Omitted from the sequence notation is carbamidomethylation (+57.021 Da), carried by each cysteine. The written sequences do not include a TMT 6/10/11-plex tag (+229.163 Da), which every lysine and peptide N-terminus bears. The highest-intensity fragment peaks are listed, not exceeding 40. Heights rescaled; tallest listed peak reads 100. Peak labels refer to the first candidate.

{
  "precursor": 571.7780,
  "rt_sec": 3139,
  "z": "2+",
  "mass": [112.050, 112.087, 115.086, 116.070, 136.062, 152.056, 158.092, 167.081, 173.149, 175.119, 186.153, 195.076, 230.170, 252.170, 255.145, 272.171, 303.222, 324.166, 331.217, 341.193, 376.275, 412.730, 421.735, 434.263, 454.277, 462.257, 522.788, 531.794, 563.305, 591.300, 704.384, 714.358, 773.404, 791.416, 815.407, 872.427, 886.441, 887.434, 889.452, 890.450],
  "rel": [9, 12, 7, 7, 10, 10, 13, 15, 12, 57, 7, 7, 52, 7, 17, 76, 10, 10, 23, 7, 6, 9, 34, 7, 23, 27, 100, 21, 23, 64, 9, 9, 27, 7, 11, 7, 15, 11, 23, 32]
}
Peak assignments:
- precursor-98^2+, 522.788
- y_2, 272.171
- b_3, 591.300
- y_1, 175.119
- whole tag, 230.170
- b_5-98, 773.404
- b_2, 462.257
- a_3, 563.305
- y_4-98, 454.277
- b_1, 331.217
- y_2-17, 255.145
- y_1-17, 158.092
- immonium R-17, 112.087
- a_1, 303.222
- b_4, 704.384
- y_6-98, 714.358
- a_2, 434.263
- y_3-98, 341.193
Assignment: TMELS[+79.9663]PR (near certain, 99%)
Mods: phosphorylation on S5
Formula: C42[13C]4H81N11[15N]O17PS
Calculated mass: 1141.5406 Da
Matched intensity: 67%
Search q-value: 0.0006
Source protein: Zinc finger homeobox protein 3 (ZFHX3, Q15911)
Taxon: Homo sapiens
Order not shown by the fragments: none

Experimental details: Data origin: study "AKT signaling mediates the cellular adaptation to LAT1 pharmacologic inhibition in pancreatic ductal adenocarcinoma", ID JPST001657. Sample species: Homo sapiens. Proteins were cut into peptides with trypsin. For these measurements the instrument was Q Exactive.